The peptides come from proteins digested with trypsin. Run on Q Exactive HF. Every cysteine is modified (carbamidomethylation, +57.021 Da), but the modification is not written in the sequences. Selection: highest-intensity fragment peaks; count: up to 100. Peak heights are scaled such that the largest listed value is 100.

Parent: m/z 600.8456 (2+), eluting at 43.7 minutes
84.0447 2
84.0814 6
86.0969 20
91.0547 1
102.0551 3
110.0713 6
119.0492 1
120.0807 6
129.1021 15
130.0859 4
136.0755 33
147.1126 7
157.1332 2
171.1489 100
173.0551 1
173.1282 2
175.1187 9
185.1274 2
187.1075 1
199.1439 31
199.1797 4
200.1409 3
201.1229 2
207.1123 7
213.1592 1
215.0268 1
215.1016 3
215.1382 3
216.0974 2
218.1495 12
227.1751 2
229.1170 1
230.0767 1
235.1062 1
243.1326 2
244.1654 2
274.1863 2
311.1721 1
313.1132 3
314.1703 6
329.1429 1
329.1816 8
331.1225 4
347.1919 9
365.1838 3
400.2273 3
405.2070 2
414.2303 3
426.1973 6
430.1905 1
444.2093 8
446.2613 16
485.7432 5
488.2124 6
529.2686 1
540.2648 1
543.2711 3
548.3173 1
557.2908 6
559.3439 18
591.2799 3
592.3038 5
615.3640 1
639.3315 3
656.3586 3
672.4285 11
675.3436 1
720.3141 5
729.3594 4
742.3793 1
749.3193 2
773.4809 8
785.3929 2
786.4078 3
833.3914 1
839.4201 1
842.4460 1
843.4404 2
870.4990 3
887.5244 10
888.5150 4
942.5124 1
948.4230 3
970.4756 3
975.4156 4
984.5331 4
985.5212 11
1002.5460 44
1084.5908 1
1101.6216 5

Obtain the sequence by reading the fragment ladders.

Precursor neutral mass is 1199.677 Da (m/z 600.8456, charge state 2+).

Beginning at water plus a proton (19.018), read the y ions from the C-terminus:
y1 147.1126: +128.0948 = K
y2 218.1495: +71.0369 = A
y3 347.1919: +129.0424 = E
y4 446.2613: +99.0694 = V
y5 559.3439: +113.0826 = L/I
y6 672.4285: +113.0846 = L/I
y7 773.4809: +101.0524 = T
y8 887.5244: +114.0435 = N
y9 1002.5460: +115.0216 = D
y10 1101.6216: +99.0756 = V
Delta mass, final y ion to intact peptide (MH+): 99.06 = V

b ions, from the N-terminus, starting at a proton (1.007):
b2 199.1439: +198.1366 = a gap consistent with V + V
b3 314.1703: +115.0264 = D

With a calculated mass of 1199.676 Da, VVDNTIIVEAK is the matched peptide. Note that the steps do not separate L from I.

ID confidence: 0.99
Peak labels:
- y1 +K, 147.1126
- y2 +A, 218.1495
- y3 +E, 347.1919
- y4 +V, 446.2613
- y5 +I, 559.3439
- y6 +I, 672.4285
- y7 +T, 773.4809
- y8 +N, 887.5244
- y9 +D, 1002.5460
- y10 +V, 1101.6216
- b2 +VV, 199.1439
- b3 +D, 314.1703
- y1-H2O, 129.1021
- y1-NH3, 130.0859
- y2-H2O, 200.1409
- y2-NH3, 201.1229
- y3-H2O, 329.1816
- y8-NH3, 870.4990
- y9-H2O, 984.5331
- y9-NH3, 985.5212
- y10-NH3, 1084.5908
- a2, 171.1489
- internal-VD-CO, 187.1075
- internal-II-CO, 199.1797
- internal-IV, 213.1592
- internal-VD, 215.1016
- internal-TI, 215.1382
- internal-NT, 216.0974
- internal-II, 227.1751
- internal-VE, 229.1170
- internal-DN, 230.0767
- internal-DNT-H2O, 313.1132
- internal-VDN, 329.1429
- internal-DNT, 331.1225
- internal-VDNT, 430.1905
- internal-DNTI, 444.2093
- imm(E-H2O), 84.0447
- imm(K-NH3), 84.0814
- imm(L/I), 86.0969
- imm(E), 102.0551